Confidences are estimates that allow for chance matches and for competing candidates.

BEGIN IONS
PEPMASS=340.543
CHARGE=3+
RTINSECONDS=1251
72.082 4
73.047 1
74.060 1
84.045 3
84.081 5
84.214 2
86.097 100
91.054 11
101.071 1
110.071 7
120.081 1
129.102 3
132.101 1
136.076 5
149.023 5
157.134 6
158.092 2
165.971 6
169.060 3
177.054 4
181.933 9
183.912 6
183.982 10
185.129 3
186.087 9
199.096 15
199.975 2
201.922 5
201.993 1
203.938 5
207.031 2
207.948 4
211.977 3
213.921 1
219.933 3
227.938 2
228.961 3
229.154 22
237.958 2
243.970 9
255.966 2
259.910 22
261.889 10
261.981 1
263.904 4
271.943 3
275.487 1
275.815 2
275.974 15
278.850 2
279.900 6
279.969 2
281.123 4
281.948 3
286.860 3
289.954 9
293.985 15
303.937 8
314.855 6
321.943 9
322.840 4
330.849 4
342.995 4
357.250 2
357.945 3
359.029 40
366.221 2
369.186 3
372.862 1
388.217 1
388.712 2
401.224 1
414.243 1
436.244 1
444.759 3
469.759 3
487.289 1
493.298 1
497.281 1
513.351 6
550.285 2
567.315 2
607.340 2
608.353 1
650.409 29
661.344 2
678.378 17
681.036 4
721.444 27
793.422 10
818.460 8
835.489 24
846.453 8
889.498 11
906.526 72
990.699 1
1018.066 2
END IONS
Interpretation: IANAHRKPL
Probability: 99%
Alternatives: none found
Modifications: none | Theoretical neutral mass: 1018.6036 Da | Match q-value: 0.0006 | Source protein: 60 kDa heat shock protein, mitochondrial (HSPD1, P10809) | Residues: 263-271 | Organism: Homo sapiens | Order taken from the database: none
Fragment ions: 132.101: y1+; 229.154: y2+; 357.250: y3+; 513.351: y4+; 650.409: y5+; 721.444: y6+; 835.489: y7+; 906.526: y8+; 185.129: b2+; 444.759: b8++; 818.460: y7-NH3+; 889.498: y8-NH3+; 436.244: b8-NH3++; 157.134: a2+; 158.092: int(AN-CO); 186.087: int(AN); 493.298: int(AHRK); 84.081: immonium K-NH3; 86.097: immonium L/I; 110.071: immonium H

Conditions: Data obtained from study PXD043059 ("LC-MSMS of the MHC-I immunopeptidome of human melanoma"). In terms of species, the sample is from Homo sapiens. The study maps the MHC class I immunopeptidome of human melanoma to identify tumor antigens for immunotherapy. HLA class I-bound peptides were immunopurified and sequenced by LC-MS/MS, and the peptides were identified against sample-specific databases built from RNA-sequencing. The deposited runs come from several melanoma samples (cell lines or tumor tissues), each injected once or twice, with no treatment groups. Protease treatment was omitted before the peptides were measured. These spectra were measured on orbitrap.